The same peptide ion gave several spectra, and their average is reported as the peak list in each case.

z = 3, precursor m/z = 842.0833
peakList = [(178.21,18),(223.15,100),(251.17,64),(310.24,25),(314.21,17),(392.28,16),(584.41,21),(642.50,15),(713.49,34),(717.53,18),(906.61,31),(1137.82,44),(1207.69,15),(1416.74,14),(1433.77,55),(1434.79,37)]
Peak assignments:
y11: 1207.69
y13 +PE: 1433.77
y13^2+: 717.53
y20^2+: 1137.82
b2 +HI: 251.17
b5 +AYV: 584.41
b6 +E: 713.49
y13-NH3: 1416.74
a2: 223.15
y8 or y16^2+: 906.61
y13 M+1: 1434.79
ID: HIAYVEYSKPEEATAALEFNNK
Probability correct: 90%
Competing matches: none
Modifications: none
Molecular formula: C114H170N28O37
Intensity explained: 83%

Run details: Sample origin: Zea mays. Fragmentation | HCD. The fragment scans are low resolution (about ±0.5 m/z).